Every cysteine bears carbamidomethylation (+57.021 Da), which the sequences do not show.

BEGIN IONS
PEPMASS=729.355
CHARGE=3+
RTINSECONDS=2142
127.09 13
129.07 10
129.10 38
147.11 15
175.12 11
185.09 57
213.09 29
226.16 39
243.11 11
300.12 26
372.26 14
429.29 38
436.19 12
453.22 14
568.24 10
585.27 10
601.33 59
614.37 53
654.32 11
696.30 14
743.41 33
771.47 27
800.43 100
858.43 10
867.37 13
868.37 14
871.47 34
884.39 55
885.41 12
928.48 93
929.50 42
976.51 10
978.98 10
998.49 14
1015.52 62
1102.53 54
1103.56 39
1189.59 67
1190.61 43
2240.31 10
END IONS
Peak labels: 147.11 y(1), 372.26 y(3), 429.29 y(4), 614.37 y(6), 743.41 y(7), 800.43 y(8), 871.47 y(9), 928.48 y(10), 1015.52 y(11), 1102.53 y(12), 1189.59 y(13), 858.43 y(19)^2+, 585.27 b(5), 884.39 b(9), 129.10 y(1)-H2O, 998.49 y(11)-NH3, 453.22 b(4)-H2O, 568.24 b(5)-NH3, 696.30 b(6)-NH3, 867.37 b(9)-NH3, 129.07 int. GA, 185.09 int. PS, 226.16 int. PK, 243.11 int. NQ, 868.37 b(9)-NH3 iso1
Proposed sequence: [Carbamyl]-DPSKNQGGGLSSSGAGEGQGPKK (prob. 99%)
Modifications: carbamylation on the N-terminus
Bonds covered: 14 of 22
Organism: Homo sapiens
Order not fixed by the main ion series: D1-K4, Q6-G9, G18-Q19, P21-K22

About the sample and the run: The sample comes from Homo sapiens. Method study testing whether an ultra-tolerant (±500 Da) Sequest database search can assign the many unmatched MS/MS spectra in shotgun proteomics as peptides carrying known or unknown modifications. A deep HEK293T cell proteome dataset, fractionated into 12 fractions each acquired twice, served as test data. The sample: strain: HEK293T; material: cells; method: Q Exactive, data-dependent MS/MS. Digestion protease: trypsin. The peptide ions were fragmented by HCD.